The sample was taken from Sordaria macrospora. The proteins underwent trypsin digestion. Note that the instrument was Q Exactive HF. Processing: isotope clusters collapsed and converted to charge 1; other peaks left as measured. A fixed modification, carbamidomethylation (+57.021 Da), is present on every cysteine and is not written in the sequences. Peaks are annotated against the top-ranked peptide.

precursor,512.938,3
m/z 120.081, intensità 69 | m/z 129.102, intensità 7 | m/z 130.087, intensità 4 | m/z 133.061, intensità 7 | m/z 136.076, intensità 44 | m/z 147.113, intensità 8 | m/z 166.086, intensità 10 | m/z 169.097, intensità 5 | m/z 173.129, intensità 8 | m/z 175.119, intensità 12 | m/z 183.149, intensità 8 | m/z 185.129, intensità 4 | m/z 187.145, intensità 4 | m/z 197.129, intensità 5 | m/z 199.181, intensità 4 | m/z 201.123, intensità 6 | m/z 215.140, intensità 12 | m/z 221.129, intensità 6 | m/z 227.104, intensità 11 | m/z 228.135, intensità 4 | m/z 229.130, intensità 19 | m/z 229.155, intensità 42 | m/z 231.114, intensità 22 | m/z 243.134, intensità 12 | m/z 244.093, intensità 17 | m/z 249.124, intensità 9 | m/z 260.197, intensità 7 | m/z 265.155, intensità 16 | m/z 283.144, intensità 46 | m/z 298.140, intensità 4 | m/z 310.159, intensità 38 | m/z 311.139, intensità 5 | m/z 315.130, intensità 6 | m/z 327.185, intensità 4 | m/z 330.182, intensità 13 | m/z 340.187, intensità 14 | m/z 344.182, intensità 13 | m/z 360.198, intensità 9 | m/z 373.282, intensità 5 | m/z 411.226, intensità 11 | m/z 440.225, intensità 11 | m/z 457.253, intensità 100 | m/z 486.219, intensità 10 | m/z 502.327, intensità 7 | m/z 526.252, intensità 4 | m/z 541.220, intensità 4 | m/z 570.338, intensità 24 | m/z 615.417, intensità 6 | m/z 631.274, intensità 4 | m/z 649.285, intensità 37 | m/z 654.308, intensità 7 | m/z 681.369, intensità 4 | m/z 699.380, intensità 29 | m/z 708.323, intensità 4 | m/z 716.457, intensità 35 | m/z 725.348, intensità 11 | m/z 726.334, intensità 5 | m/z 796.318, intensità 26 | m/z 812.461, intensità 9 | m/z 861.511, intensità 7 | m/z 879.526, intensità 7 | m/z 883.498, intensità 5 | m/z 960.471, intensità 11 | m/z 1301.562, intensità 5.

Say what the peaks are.
- y1, 175.12
- y3, 360.20
- y4, 457.25
- y4++, 229.13
- y5, 570.34
- y6, 699.38
- y7, 812.46
- y8, 883.50
- b2, 244.09
- b3, 315.13
- b5, 541.22
- b6, 654.31
- b7, 725.35
- y4-NH3, 440.23
- y6-H2O, 681.37
- b7-NH3, 708.32
- int APE, 298.14
- int PEL, 340.19
- int APEL, 411.23

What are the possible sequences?
DQAPELAIEIPANR
Probability: 0.99

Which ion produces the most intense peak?
m/z 457.253 is y4: the last 4 residues (PANR), charge 1+.

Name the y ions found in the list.
y1, y3, y4, y5, y6, y7 and y8.

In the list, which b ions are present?
b2, b3, b5, b6 and b7.